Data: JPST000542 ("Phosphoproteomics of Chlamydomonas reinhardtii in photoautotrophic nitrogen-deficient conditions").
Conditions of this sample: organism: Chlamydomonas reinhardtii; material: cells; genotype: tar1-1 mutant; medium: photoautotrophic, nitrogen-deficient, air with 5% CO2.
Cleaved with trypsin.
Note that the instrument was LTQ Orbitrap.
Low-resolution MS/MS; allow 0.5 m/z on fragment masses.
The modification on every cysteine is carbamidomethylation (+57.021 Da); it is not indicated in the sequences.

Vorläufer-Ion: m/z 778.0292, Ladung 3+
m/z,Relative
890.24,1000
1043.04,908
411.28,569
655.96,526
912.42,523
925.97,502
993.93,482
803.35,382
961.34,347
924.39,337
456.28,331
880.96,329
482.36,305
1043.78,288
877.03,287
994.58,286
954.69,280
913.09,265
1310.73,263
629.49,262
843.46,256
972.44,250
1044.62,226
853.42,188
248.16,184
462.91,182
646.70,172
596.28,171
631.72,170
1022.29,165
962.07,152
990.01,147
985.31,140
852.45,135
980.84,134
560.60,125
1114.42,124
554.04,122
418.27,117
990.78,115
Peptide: T[+79.9663]TAAEPQTAAPVAAEDVFAYTK 65%; or TT[+79.9663]AAEPQTAAPVAAEDVFAYTK 30%
Measured neutral mass: 2331.066 Da
Peaks accounted for under the best match: 890.24 y17^2; 1043.04 b20^2; 411.28 y3; 655.96 y12^2; 912.42 b19-H3PO4^2; 925.97 b18^2; 993.93 b20-H3PO4^2; 961.34 b19^2; 924.39 b10-H3PO4; 456.28 b5-H3PO4; 482.36 y4; 877.03 b18-H3PO4^2; 954.69 y18^2; 1310.73 y12; 629.49 y5; 843.46 y7; 972.44 y8; 853.42 b9-H3PO4; 248.16 y2; 462.91 b10-H3PO4^2; 596.28 b13-H3PO4^2; 631.72 b14-H3PO4^2; 1022.29 b10; 990.01 y19^2; 852.45 b17^2 or a8; 560.60 b11^2 or b12-H3PO4^2; 1114.42 y10; 554.04 b5